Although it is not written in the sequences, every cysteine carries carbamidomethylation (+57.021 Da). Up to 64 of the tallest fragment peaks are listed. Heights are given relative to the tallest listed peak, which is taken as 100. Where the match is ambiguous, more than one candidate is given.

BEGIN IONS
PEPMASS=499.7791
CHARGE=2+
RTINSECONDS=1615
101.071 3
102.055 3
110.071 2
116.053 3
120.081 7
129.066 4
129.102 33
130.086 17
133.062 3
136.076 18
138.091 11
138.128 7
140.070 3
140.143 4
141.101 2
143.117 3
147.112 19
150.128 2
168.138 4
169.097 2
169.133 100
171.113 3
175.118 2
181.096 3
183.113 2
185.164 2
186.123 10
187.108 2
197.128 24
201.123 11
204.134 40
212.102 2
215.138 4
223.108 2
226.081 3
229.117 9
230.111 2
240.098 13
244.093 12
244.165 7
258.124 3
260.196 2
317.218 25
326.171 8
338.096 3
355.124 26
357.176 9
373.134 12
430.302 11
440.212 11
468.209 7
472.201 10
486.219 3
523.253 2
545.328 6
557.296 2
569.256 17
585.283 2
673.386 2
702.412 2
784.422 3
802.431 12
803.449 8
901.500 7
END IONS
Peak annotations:
  147.11 y1
  204.13 y2
  317.22 y3
  430.30 y4
  545.33 y5
  673.39 y6
  802.43 y7
  901.50 y8
  197.13 b2
  326.17 b3
  569.26 b5
  129.10 y1-H2O
  130.09 y1-NH3
  186.12 y2-H2O
  187.11 y2-NH3
  784.42 y7-H2O
  169.13 a2
  143.12 int(LG-CO)
  171.11 int(LG)
  201.12 int(VE-CO)
  229.12 int(VE)
  244.09 int(QD)
  355.12 int(EQD-H2O)
  357.18 int(VEQ)
  373.13 int(EQD)
  472.20 int(VEQD)
  486.22 int(EQDI)
  101.07 immonium Q
  102.06 immonium E
Proposed peptide: PVEQDILGK (near certain)
Modified residues: none
Matched intensity: 74%
Cleavages seen: 8 of 8
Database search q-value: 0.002
Cleavage: one end was not made by the enzyme

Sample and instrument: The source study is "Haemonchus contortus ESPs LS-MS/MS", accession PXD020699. Sample origin: Haemonchus contortus. ESPs incubated with goat TGF-β1, co-IP with anti-TGF-β1 or control IgG on Protein A/G agarose; FASP trypsin digestion, C18 desalting; Easy nLC C18 60 min gradient, Q Exactive positive mode, top-20 HCD DDA. Sample details: material: excretory-secretory products. Proteins were cut into peptides with trypsin. The instrument was Q Exactive, and the fragmentation method was HCD.